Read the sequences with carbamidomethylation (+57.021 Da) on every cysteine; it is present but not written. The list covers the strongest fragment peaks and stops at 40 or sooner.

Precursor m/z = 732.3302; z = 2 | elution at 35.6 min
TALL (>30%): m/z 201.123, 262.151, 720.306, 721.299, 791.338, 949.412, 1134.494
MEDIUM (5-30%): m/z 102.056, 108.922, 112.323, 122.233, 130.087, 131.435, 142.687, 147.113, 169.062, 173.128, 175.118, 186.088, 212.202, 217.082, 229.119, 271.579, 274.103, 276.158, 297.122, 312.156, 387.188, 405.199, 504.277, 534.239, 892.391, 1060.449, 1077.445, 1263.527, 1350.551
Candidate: ISEGQGTAGEEEEK [secure]
Formula: C58H94N16O28 | Precursor error: +2.4 ppm | Matched intensity: 71% | Cleavages seen: 11 of 13 | Protein's organism: Homo sapiens | Precursor neutral mass: 1462.646 Da
Ions assigned: imm. E = 102.056, y1-NH3 = 130.087, y1 = 147.113, a2 = 173.128, int. GQ = 186.088, b2 = 201.123, int. SE = 217.082, int. SEG = 274.103, y2 = 276.158, b3-H2O = 312.156, b4 = 387.188, y3 = 405.199, y4 = 534.239, y6 = 720.306, y7 = 791.338, y8 = 892.391, y9 = 949.412, y10-NH3 = 1060.449, y11 = 1134.494, y12 = 1263.527

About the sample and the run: Source species: Homo sapiens. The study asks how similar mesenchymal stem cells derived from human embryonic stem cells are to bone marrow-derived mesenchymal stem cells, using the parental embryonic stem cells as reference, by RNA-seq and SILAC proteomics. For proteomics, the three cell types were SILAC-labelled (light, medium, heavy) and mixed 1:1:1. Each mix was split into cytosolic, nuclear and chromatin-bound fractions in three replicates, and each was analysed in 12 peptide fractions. Conditions of this sample: material: cultured cells; method: SILAC triplex (light, medium, heavy), Q Exactive HCD DDA; mixed cell types: embryonic stem cells, embryonic stem cell-derived MSC, bone marrow-derived MSC; extract: nuclear protein fraction; fraction: 1. Peptides were fragmented with HCD.